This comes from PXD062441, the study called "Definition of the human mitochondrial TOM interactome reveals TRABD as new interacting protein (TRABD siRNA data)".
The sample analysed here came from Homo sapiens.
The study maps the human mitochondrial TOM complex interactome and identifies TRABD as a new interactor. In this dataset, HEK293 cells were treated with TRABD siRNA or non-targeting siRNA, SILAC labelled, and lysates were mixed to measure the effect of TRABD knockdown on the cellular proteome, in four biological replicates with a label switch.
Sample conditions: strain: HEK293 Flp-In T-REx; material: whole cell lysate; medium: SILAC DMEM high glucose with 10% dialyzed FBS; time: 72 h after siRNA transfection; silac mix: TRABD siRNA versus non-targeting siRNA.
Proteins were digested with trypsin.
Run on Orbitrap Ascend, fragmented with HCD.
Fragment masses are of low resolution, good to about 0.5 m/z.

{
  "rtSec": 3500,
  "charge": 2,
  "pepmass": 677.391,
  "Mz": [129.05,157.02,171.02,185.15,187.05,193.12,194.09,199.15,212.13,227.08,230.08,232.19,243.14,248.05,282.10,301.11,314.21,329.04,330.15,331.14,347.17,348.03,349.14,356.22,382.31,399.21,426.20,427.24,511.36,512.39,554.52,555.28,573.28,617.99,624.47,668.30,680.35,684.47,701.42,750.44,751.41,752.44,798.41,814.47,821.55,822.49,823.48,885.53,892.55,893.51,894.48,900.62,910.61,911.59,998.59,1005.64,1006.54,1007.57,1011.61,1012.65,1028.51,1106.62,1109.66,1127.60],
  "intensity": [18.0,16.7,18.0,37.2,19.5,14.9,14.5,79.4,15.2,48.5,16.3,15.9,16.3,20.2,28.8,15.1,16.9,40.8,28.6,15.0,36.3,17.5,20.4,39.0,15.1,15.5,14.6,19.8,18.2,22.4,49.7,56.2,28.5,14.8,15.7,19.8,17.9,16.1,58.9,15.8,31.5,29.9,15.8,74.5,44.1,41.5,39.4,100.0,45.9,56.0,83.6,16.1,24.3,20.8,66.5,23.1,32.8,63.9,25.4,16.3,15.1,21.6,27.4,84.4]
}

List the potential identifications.
LLELALQQYPR(+10.01)
Confidence: 99%

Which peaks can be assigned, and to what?
y1: 185.15
a2: 199.15
b2: 227.08
y2: 282.10
b3: 356.22
y3-H2O: 427.24
a5: 512.39
y4-H2O: 555.28
y4: 573.28
precursor-H2O++: 668.30
y5: 701.42
y6: 814.47
y7: 885.53
b8-NH3: 892.55
y8: 998.59
y9-H2O: 1109.66
y9: 1127.60